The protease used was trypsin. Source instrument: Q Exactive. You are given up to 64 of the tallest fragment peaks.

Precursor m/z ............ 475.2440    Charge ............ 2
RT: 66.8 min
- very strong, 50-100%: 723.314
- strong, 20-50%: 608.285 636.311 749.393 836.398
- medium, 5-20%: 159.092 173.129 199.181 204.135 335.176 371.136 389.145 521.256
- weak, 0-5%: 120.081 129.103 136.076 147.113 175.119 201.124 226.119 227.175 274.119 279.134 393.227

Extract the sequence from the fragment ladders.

In neutral form, the 2+ precursor at m/z 475.2440 has a mass of 948.473 Da.

y ions read from the C-terminal end; the starting point is water plus a proton (19.018):
y1 147.113: +128.095 = K
y2 204.135: +57.022 = G
y3 335.176: +131.041 = M
y4 521.256: +186.080 = W
y5 608.285: +87.029 = S
y6 723.314: +115.029 = D
y7 836.398: +113.084 = L/I
Subtract the last y ion from the whole peptide (MH+): 113.08 = L/I

The matching sequence is LIDSWMGK, which has a calculated mass of 948.474 Da. Note that the steps do not separate L from I.

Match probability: 99%
Fragment annotation:
- 147.113: y1
- 204.135: y2
- 335.176: y3
- 521.256: y4
- 608.285: y5
- 723.314: y6
- 836.398: y7
- 227.175: b2
- 129.103: y1-H2O
- 199.181: a2
- 274.119: int(SW)
- 371.136: int(DSW-H2O)
- 389.145: int(DSW)
- 159.092: immonium W